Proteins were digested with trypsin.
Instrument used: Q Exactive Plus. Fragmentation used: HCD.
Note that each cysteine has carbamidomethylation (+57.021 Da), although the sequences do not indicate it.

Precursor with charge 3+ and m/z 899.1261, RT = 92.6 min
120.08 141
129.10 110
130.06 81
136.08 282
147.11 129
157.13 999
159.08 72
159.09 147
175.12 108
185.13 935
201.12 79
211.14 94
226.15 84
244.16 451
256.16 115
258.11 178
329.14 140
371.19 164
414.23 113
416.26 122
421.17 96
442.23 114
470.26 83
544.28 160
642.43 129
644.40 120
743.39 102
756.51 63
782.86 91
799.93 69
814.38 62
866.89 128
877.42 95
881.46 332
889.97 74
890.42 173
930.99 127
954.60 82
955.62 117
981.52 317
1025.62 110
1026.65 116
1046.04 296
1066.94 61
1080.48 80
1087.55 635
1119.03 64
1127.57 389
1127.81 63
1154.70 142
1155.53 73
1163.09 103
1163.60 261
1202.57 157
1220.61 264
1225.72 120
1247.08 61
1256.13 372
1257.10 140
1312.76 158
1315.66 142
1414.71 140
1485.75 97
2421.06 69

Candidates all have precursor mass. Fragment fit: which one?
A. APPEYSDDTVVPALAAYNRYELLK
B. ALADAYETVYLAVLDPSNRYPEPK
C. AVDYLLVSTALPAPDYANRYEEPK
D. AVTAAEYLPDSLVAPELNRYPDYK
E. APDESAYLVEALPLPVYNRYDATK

(B)

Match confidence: secure
Marked peaks:
* 157.13 = a2
* 185.13 = b2
* 1087.55 = y9
* 244.16 = y2
* 1127.57 = y19 2+
* 1256.13 = y22 2+
* 881.46 = y15 2+
* 981.52 = y17 2+
* 1046.04 = y18 2+
* 136.08 = immonium Y
* 1220.61 = y21 2+
* 1163.60 = y20 2+ 13C
* 371.19 = b4
* 544.28 = y9 2+
* 1202.57 = y10
* 1315.66 = y11
* 1414.71 = y12
* 147.11 = y1
* 930.99 = y16 2+
* 256.16 = b3
* 442.23 = b5
* 414.23 = a5
* 129.10 = y1-H2O
* 1163.09 = y20 2+
* 743.39 = y13 2+
* 1485.75 = y13
* 421.17 = int. ADAY
* 226.15 = y2-H2O
* 470.26 = y4
* 201.12 = int. TV
* 799.93 = y14 2+
Another precursor seems to contribute: AEGGGLSAQAQAILLGIAR/2 at m/z 898.50, with y1 175.12, b3 258.11, y4 416.26, y6 642.43, y9 954.60